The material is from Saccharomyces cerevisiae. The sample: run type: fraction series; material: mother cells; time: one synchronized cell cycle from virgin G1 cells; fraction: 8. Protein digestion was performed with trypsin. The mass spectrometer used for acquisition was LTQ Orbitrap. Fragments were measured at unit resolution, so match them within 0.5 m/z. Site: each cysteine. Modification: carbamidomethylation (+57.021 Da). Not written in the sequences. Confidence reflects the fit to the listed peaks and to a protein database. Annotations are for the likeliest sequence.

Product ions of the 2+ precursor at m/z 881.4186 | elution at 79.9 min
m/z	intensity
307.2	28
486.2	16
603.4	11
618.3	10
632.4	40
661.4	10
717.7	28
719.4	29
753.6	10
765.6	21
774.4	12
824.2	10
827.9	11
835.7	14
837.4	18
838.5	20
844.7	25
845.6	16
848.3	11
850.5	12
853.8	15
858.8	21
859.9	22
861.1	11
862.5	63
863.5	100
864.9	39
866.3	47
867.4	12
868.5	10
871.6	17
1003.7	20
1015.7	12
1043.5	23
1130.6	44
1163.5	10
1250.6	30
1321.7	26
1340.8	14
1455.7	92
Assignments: 307.2 (y_2 +CK), 632.4 (y_5 +PLD), 719.4 (y_6 +S), 866.3 (y_7 +F), 1003.7 (y_8 +H), 1163.5 (y_9 +C), 1250.6 (y_10 +S), 1321.7 (y_11 +A), 661.4 (y_11^2), 774.4 (y_13^2 +LI), 824.2 (y_14^2 +V), 1043.5 (b_9), 1130.6 (b_10 +S), 1340.8 (b_12 +PL), 1455.7 (b_13 +D), 765.6 (y_13-H2O^2), 867.4 (y_7 isotope)
Sequence: DVLIASCHFSPLDCK [0.99]
PTMs: only the fixed ones; Molecular formula: C76H120N20O24S2; Precursor mass error: +0.0 ppm; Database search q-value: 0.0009; Organism: Saccharomyces cerevisiae